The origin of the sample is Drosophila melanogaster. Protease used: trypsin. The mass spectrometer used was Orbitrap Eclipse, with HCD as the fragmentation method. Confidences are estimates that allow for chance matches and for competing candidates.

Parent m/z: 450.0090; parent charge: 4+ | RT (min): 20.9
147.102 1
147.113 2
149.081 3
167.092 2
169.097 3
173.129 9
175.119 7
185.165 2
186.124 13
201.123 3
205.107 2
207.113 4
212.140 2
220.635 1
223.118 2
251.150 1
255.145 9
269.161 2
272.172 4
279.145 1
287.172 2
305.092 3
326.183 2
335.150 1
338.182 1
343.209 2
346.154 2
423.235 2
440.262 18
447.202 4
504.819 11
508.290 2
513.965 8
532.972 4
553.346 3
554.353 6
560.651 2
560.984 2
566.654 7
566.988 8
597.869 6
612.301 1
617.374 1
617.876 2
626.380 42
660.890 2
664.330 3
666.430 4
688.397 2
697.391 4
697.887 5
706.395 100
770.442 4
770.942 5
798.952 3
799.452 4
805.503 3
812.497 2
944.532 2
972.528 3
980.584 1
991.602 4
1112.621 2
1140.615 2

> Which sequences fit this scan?
VTGKC[Carbamidomethyl]GSVSVRLIPAPR
How sure: very high

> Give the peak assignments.
175.119	y1
272.172	y2
343.209	y3
440.262	y4
220.635	y4(2+)
553.346	y5
666.430	y6
504.819	y9(2+)
554.353	y10(2+)
597.869	y11(2+)
626.380	y12(2+)
706.395	y13(2+)
770.442	y14(2+)
513.965	y14(3+)
798.952	y15(2+)
532.972	y15(3+)
566.654	y16(3+)
201.123	b2
255.145	y2-NH3
326.183	y3-NH3
423.235	y4-NH3
805.503	y7-NH3
991.602	y9-NH3
617.374	y12-H2O(2+)
697.391	y13-H2O(2+)
697.887	y13-NH3(2+)
173.129	a2
169.097	internal PA
186.124	internal GK
269.161	internal TGK-H2O
287.172	internal TGK
305.092	internal C[Carbamidomethyl]GS
346.154	internal GKC[Carbamidomethyl]
447.202	internal TGKC[Carbamidomethyl]
566.988	y16(3+) iso1
617.876	y12-H2O(2+) iso1
770.942	y14(2+) iso1
799.452	y15(2+) iso1